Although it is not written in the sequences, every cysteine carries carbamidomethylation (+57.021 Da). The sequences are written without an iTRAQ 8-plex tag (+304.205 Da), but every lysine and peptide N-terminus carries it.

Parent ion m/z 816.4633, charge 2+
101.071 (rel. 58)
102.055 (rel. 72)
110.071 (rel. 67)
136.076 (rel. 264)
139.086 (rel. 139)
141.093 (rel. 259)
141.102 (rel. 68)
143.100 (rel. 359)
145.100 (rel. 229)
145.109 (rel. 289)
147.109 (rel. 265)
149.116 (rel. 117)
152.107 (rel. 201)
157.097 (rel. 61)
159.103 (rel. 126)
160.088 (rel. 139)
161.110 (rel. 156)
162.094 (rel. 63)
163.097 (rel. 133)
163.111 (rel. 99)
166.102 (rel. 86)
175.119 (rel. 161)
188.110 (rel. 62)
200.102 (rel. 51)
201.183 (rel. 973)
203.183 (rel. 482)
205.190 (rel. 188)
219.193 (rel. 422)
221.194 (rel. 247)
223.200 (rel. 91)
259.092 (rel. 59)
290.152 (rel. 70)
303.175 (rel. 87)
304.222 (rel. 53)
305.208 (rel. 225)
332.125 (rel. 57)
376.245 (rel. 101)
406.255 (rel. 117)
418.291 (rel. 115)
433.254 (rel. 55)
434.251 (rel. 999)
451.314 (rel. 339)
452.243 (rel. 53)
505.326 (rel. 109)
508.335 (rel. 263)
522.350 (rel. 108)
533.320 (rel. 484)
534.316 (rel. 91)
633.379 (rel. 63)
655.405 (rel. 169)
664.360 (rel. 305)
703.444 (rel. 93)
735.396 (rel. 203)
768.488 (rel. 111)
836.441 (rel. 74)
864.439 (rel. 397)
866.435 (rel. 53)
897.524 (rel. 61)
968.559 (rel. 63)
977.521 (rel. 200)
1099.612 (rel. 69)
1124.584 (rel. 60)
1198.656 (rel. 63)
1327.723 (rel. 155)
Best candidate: EVMAELFGK (secure)
Monoisotopic mass: 1630.9214 Da
Backbone bonds with an ion: 8 of 8
From protein: Pyruvate dehydrogenase E1 component subunit alpha (pdhA, B0JTH0)
Neutral mass: 1630.912 Da
Peptide ends: one end was not made by the enzyme
Order taken from the database: none
Annotation: 451.314 is y1+, 508.335 is y2+, 655.405 is y3+, 768.488 is y4+, 897.524 is y5+, 968.559 is y6+, 1099.612 is y7+, 1198.656 is y8+, 434.251 is b1+, 533.320 is b2+, 664.360 is b3+, 735.396 is b4+, 864.439 is b5+, 977.521 is b6+, 1124.584 is b7+, 406.255 is a1+, 505.326 is a2+, 836.441 is a5+, 332.125 is MAE internal, 102.055 is immonium E, 305.208 is whole tag

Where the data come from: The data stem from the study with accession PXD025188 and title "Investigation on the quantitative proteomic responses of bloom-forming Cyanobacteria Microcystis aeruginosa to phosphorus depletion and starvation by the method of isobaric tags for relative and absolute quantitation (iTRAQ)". The sample analysed here came from Microcystis aeruginosa. Recorded for this sample: strain: FACHB-905; material: cells; medium: BG-11 with varied phosphorus; time: 7 days; mixed conditions: phosphorus 5.4 mg/L (2 replicates), 0.054 mg/L (3 replicates), 0 mg/L (3 replicates); fraction: SCX fraction 7. Protease used: trypsin. Measured on Q Exactive HF (HCD).